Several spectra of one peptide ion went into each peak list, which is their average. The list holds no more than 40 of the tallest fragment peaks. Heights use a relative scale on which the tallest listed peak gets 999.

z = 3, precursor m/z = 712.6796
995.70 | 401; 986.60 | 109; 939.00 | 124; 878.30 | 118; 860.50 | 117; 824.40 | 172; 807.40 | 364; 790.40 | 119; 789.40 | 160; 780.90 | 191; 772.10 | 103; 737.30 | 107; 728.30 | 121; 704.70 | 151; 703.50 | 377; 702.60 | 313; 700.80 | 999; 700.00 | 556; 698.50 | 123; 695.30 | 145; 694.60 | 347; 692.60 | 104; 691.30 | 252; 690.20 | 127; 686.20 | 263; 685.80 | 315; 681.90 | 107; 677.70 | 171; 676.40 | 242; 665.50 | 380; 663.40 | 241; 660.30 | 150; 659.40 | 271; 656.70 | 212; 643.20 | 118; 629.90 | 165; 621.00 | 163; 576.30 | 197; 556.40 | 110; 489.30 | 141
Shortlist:
1. ALSLHPDEFTFASGSSDNIK 90%
Modified residues: none; Formula: C94H142N24O33; Explained intensity: 44%; Cleavages seen: 8 of 19; Protein match: Pre-mRNA-splicing factor prp5 (prp5, O13615); Organism: Schizosaccharomyces pombe
Matched peaks:
y4	489.30
y5	576.30
y6	663.40
y8	807.40
y9	878.30
b10 2+	556.40
b11 2+	629.90
b12 2+	665.50
b14 2+	737.30
b15 2+	780.90
b16 2+	824.40
b18 2+	939.00
b19 2+	995.70
y8-H2O	789.40
y9-H2O	860.50
b11-H2O 2+	621.00
b13-H2O 2+	700.00
b15-H2O 2+	772.10
b19-H2O 2+	986.60

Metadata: Sample: Schizosaccharomyces pombe. The technique used to fragment the peptides was CID. The fragment scans are low resolution (about ±0.5 m/z).